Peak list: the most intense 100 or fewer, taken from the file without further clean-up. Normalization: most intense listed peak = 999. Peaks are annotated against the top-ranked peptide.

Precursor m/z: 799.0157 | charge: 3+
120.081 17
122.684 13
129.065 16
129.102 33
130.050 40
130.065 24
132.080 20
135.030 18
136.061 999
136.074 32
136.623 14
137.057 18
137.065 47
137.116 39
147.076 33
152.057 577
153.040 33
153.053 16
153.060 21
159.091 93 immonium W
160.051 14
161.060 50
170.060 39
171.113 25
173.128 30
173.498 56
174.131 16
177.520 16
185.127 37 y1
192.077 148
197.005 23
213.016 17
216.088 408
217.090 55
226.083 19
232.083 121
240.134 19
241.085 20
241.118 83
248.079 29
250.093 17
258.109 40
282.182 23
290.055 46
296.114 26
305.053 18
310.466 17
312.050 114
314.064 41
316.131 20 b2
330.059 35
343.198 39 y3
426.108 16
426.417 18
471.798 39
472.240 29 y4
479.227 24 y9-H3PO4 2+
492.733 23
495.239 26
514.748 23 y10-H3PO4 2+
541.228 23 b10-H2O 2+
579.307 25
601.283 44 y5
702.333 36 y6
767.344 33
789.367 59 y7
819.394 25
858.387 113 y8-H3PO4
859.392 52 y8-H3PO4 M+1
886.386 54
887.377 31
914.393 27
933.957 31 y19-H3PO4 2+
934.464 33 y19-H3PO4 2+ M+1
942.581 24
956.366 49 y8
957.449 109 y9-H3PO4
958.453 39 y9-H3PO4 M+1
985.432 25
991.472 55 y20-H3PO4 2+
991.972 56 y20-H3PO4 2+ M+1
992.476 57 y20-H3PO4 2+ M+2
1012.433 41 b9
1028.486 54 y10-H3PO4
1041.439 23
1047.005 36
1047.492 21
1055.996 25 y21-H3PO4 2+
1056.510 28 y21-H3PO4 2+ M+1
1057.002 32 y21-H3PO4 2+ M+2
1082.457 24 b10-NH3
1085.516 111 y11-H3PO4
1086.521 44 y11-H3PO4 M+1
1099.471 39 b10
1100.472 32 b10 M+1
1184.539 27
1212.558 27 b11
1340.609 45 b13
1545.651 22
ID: WEDGSR[+10.0083]DGVSLGAVS[+79.9663]STEEASR[+10.0083] 95%
Mods: a heavy SILAC label on R6, phosphorylation on S15 and a heavy SILAC label on R22
Monoisotopic mass: 2394.0240 Da
From protein: Small integral membrane protein 1 (SMIM1, B2RUZ4)
Position in protein: 13-34
Protein's organism: Homo sapiens

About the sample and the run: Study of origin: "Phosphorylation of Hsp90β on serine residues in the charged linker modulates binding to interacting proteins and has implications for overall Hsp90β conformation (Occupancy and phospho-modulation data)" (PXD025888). Organism: Homo sapiens. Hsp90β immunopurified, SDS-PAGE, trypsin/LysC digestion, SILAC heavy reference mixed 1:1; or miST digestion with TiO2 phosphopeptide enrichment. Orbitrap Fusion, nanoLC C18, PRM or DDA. Spectra were acquired on Orbitrap Fusion.